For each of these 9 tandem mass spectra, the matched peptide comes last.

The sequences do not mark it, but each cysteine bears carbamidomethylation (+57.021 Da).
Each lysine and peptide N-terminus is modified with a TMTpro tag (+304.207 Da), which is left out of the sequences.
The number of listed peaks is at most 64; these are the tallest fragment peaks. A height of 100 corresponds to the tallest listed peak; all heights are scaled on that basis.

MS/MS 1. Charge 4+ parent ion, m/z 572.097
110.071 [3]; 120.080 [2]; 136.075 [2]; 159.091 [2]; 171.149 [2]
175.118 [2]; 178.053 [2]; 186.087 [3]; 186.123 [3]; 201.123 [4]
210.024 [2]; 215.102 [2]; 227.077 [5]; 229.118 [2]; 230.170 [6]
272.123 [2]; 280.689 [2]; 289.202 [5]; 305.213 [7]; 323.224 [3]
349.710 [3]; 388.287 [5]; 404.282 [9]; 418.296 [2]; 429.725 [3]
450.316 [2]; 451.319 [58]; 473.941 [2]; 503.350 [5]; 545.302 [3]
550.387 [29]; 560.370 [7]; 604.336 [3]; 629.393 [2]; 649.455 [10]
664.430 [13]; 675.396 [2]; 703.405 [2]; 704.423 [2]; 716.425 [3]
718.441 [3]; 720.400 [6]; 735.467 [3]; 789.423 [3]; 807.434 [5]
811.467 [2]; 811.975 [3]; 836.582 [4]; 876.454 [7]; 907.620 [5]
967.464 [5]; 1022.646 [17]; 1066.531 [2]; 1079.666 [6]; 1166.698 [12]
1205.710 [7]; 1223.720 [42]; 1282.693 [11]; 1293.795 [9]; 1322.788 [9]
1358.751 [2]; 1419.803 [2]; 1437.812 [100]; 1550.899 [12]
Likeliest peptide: VKADGSGVDLANVK (confidence 0.99)
PTMs: only the fixed ones
Marked peaks: 451.319: y1 | 550.387: y2 | 664.430: y3 | 735.467: y4 | 404.282: b1 | 836.582: b2 | 907.620: b3 | 1022.646: b4 | 1079.666: b5 | 1166.698: b6 | 1223.720: b7 | 1322.788: b8 | 1437.812: b9 | 1550.899: b10 | 811.467: b11++ | 718.441: y4-NH3 | 1205.710: b7-H2O | 1419.803: b9-H2O | 186.087: internal AN | 201.123: internal DL-CO | 215.102: internal VD | 229.118: internal DL | 272.123: internal GVD | 305.213: whole tag | 811.975: b11++ iso1

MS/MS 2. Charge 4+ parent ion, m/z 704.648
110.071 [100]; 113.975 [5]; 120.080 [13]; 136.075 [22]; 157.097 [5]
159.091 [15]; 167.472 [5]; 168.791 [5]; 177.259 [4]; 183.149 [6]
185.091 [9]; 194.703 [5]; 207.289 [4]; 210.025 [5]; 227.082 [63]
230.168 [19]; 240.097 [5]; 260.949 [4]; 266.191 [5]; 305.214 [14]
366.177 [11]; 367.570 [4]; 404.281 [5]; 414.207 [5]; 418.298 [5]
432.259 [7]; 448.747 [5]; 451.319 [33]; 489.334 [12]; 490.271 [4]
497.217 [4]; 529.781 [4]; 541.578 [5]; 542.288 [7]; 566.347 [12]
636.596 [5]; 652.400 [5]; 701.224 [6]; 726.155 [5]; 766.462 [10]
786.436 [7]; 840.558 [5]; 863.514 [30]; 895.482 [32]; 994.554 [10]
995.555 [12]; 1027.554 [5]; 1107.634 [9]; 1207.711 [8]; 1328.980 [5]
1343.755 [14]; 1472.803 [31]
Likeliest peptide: LAYGADVLVHEVMHLPSLDK (confidence 0.99)
PTMs: only the fixed ones
Marked peaks: 451.319: y1 | 566.347: y2 | 766.462: y4 | 863.514: y5 | 432.259: y5++ | 418.298: b1 | 489.334: b2 | 652.400: b3 | 895.482: b6 | 994.554: b7 | 1107.634: b8 | 1343.755: b10 | 1472.803: b11 | 786.436: b12++ | 157.097: internal PS-CO | 185.091: internal PS | 366.177: internal VHE | 497.217: internal HEVM | 110.071: imm H | 136.075: imm Y | 305.214: whole tag | 995.555: b7 iso1

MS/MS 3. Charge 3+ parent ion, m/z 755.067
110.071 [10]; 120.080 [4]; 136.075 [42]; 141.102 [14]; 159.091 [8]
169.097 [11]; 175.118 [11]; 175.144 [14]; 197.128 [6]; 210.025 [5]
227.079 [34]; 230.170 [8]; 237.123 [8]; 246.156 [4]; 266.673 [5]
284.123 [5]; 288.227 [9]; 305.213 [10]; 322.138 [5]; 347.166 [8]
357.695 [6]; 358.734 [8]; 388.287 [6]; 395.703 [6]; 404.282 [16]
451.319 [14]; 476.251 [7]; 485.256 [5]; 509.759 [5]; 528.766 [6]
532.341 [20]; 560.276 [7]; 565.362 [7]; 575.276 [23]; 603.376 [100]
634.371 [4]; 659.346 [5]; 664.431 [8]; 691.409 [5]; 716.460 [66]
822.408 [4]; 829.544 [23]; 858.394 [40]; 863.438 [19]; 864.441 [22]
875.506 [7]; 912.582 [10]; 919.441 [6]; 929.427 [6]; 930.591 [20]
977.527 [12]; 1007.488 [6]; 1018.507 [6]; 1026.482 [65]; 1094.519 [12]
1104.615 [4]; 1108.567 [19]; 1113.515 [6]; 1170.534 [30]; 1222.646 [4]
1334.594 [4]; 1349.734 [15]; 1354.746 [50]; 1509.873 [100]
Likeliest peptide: VQALLTYGSPAPADVEGDR (confidence 0.99)
PTMs: only the fixed ones
Marked peaks: 175.118: y1 | 347.166: y3 | 575.276: y5 | 858.394: y8 | 929.427: y9 | 1026.482: y10 | 1113.515: y11 | 1170.534: y12 | 404.282: b1 | 532.341: b2 | 603.376: b3 | 716.460: b4 | 829.544: b5 | 930.591: b6 | 912.582: b6-H2O | 141.102: internal PA-CO | 169.097: internal PA | 284.123: internal PAD | 322.138: internal TYG | 136.075: imm Y | 305.213: whole tag

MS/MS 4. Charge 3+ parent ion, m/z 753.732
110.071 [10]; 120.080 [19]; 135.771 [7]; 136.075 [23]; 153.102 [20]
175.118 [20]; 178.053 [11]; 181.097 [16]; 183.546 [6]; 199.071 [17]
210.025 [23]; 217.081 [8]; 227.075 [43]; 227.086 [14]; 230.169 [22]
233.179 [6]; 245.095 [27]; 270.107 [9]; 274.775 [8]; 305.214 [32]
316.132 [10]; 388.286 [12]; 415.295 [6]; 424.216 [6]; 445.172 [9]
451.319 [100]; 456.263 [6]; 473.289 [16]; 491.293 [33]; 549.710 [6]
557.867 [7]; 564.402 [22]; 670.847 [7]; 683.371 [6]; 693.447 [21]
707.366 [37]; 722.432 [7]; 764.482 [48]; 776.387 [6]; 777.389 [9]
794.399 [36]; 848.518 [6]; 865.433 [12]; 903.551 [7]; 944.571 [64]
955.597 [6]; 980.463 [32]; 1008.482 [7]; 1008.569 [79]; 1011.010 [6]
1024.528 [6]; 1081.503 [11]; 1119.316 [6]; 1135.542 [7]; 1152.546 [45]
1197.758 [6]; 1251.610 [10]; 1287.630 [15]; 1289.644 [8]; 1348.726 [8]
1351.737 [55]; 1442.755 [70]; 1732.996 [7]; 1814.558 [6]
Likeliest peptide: WTDSADTAVPM(ox)AELK (confidence 0.99)
PTMs: oxidation on M11
Marked peaks: 451.319: y1 | 564.402: y2 | 693.447: y3 | 764.482: y4 | 456.263: y5++ | 1008.569: y6 | 491.293: b1 | 707.366: b3 | 794.399: b4 | 865.433: b5 | 980.463: b6 | 1081.503: b7 | 1152.546: b8 | 1251.610: b9 | 944.571: y6-CH4SO | 776.387: b4-H2O | 199.071: internal TD-H2O | 217.081: internal TD | 245.095: internal PM(ox) | 316.132: internal PM(ox)A | 445.172: internal PM(ox)AE | 305.214: whole tag

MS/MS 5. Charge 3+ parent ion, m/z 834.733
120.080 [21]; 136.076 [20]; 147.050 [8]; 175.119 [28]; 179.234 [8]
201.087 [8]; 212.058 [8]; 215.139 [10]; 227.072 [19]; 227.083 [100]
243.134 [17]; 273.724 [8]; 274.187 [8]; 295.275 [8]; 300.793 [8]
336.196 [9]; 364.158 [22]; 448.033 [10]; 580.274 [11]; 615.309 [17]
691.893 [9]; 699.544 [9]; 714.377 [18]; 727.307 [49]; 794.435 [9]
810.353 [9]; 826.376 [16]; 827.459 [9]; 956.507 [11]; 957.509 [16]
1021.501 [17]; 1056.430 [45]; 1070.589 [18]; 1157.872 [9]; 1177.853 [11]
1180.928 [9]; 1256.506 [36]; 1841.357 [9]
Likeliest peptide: CDM(ox)VDDAELLELVEM(ox)EVR (confidence 0.90)
PTMs: oxidation on M3 and oxidation on M15
Marked peaks: 175.119: y1 | 274.187: y2 | 580.274: b2 | 727.307: b3 | 826.376: b4 | 1056.430: b6 | 1256.506: b8 | 615.309: y5-CH4SO | 714.377: y6-CH4SO | 827.459: y7-CH4SO | 956.507: y8-CH4SO

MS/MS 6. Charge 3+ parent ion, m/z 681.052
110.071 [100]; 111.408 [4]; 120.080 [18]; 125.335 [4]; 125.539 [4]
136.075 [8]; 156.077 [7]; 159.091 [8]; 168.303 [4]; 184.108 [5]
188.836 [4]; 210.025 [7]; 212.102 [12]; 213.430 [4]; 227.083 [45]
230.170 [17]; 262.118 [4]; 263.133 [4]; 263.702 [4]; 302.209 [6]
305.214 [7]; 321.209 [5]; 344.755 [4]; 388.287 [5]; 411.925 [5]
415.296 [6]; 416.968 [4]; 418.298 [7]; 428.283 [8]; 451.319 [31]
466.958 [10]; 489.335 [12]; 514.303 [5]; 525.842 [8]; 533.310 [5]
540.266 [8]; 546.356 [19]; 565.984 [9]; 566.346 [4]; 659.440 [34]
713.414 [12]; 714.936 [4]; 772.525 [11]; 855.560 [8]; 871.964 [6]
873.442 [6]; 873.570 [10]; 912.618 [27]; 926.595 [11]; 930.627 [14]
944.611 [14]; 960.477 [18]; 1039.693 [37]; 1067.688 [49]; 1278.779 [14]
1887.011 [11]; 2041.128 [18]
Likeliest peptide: LAGLLTAHSCFDK (confidence 0.99)
PTMs: only the fixed ones
Marked peaks: 451.319: y1 | 566.346: y2 | 713.414: y3 | 873.442: y4 | 960.477: y5 | 418.298: b1 | 489.335: b2 | 546.356: b3 | 659.440: b4 | 772.525: b5 | 873.570: b6 | 944.611: b7 | 540.266: y6-H2O++ | 855.560: b6-H2O | 926.595: b7-H2O | 2041.128: p | 110.071: imm H | 120.080: imm F | 305.214: whole tag

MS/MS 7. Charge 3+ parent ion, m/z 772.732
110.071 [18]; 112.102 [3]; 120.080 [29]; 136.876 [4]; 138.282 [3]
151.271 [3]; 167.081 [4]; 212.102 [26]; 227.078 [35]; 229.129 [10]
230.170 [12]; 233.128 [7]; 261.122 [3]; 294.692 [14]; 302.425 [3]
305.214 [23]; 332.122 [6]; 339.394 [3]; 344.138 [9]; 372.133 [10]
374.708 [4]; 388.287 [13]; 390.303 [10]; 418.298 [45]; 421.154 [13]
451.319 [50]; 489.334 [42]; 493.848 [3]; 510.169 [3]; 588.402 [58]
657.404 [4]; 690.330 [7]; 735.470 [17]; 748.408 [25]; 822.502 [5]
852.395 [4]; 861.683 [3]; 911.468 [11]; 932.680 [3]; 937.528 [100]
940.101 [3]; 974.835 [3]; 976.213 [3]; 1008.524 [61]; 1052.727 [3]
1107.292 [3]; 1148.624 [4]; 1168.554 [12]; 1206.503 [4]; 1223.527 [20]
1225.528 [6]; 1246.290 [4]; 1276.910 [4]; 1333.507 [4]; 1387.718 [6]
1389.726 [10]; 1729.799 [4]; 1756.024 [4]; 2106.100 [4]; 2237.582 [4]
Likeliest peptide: IAVFSDPNCPYCHK (confidence 0.99)
PTMs: only the fixed ones
Marked peaks: 451.319: y1 | 294.692: y2++ | 748.408: y3 | 374.708: y3++ | 911.468: y4 | 1008.524: y5 | 1168.554: y6 | 690.330: y8++ | 418.298: b1 | 489.334: b2 | 588.402: b3 | 735.470: b4 | 822.502: b5 | 937.528: b6 | 1148.624: b8 | 390.303: a1 | 212.102: internal PN | 233.128: internal PY-CO | 261.122: internal PY | 372.133: internal PNC | 421.154: internal CPY | 110.071: imm H | 120.080: imm F | 305.214: whole tag

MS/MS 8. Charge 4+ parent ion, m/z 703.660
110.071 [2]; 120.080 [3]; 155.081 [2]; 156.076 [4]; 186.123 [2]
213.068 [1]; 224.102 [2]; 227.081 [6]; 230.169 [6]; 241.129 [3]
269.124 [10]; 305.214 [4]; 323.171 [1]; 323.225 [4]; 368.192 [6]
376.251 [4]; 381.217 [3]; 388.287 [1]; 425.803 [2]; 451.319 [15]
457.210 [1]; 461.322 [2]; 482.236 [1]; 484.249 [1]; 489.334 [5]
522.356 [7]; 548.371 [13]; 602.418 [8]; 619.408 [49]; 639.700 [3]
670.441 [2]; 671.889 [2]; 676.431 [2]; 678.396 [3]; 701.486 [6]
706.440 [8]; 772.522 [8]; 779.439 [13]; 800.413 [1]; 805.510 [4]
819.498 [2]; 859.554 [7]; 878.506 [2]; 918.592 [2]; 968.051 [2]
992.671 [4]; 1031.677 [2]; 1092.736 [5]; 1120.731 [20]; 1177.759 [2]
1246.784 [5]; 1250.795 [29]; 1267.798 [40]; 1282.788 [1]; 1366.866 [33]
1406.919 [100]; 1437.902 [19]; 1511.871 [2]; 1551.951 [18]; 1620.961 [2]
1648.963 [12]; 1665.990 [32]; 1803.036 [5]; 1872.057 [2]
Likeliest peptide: LKAAQFVANNPGNVCPAK (confidence 0.99)
PTMs: only the fixed ones
Marked peaks: 451.319: y1 | 522.356: y2 | 619.408: y3 | 779.439: y4 | 878.506: y5 | 425.803: b2++ | 461.322: b3++ | 992.671: b4 | 1120.731: b5 | 1267.798: b6 | 1366.866: b7 | 1437.902: b8 | 1551.951: b9 | 1665.990: b10 | 1648.963: b10-NH3 | 1803.036: b12-NH3 | 1092.736: a5 | 155.081: internal PG | 269.124: internal NPG | 368.192: internal PGNV | 120.080: imm F | 305.214: whole tag

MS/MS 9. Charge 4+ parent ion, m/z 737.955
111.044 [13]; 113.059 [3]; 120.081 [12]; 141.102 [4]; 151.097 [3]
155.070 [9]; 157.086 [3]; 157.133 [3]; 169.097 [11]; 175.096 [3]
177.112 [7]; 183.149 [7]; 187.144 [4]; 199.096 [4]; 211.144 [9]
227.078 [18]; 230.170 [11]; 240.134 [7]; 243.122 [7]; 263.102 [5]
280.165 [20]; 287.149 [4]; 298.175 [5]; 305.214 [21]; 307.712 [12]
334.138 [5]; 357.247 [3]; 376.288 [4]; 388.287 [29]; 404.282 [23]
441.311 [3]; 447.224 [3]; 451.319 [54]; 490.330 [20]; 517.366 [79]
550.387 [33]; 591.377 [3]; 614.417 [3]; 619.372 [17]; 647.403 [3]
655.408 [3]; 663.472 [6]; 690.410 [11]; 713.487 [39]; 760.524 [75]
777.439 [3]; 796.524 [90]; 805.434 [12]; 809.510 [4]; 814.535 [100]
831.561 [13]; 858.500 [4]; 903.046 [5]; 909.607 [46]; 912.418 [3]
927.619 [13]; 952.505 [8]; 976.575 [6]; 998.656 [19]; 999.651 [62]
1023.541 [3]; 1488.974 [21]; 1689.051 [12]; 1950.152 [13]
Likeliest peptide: VLPVTIAFDAEGKPAAPLVK (confidence 0.99)
PTMs: only the fixed ones
Marked peaks: 451.319: y1 | 550.387: y2 | 663.472: y3 | 760.524: y4 | 831.561: y5 | 999.651: y7 | 1488.974: y9 | 809.510: y10++ | 1689.051: y11 | 404.282: b1 | 517.366: b2 | 614.417: b3 | 713.487: b4 | 814.535: b5 | 927.619: b6 | 998.656: b7 | 1950.152: b13 | 796.524: b5-H2O | 909.607: b6-H2O | 376.288: a1 | 141.102: internal PA-CO | 169.097: internal PA | 183.149: internal LP-CO | 211.144: internal LP | 240.134: internal PAA | 263.102: internal FD | 280.165: internal PVT-H2O | 298.175: internal PVT | 334.138: internal AFD | 447.224: internal IAFD | 490.330: internal GK | 619.372: internal EGK | 690.410: internal AEGK | 120.081: imm F | 305.214: whole tag

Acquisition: Digestion was done with trypsin. The mass spectrometer used for acquisition was Orbitrap Exploris 480. The software merged each recognised isotope cluster into one peak at charge 1.